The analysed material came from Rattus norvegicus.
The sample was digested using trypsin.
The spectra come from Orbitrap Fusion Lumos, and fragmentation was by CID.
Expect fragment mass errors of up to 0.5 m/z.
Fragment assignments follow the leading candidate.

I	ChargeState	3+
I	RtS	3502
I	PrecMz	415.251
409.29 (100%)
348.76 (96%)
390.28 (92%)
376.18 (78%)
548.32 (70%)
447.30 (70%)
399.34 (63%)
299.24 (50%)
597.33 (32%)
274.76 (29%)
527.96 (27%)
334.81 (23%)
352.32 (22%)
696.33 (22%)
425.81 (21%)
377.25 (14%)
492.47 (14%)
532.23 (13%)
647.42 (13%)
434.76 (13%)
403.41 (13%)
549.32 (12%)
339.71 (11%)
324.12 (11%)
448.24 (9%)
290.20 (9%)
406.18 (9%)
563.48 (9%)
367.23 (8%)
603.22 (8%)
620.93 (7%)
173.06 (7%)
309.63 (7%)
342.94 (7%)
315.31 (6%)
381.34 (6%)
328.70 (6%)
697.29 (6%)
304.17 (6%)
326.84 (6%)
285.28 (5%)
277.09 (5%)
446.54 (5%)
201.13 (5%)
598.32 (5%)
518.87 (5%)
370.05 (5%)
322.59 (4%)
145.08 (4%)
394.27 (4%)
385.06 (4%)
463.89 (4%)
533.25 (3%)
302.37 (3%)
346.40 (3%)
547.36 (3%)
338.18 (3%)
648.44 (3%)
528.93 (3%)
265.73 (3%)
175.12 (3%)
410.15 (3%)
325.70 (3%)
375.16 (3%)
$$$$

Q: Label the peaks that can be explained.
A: 409.29 is prec-H2O^3+, 348.76 is b4^2+, 390.28 is b5-H2O^2+, 376.18 is y1, 548.32 is y3, 447.30 is y2, 399.34 is b5^2+, 299.24 is b3^2+, 597.33 is b3, 274.76 is y3^2+, 696.33 is b4, 425.81 is b6-H2O^2+, 377.25 is y1 13C, 647.42 is y4, 434.76 is b6^2+, 549.32 is y3 13C, 339.71 is b4-H2O^2+, 324.12 is y4^2+, 448.24 is y2 13C, 367.23 is b1, 697.29 is b4 13C, 598.32 is b3 13C, 648.44 is y4 13C

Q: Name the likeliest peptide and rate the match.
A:
1. [TMT6plex]-HTEVTAK[TMT6plex], confident, 99%

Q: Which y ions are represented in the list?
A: y1, y2, y3 and y4.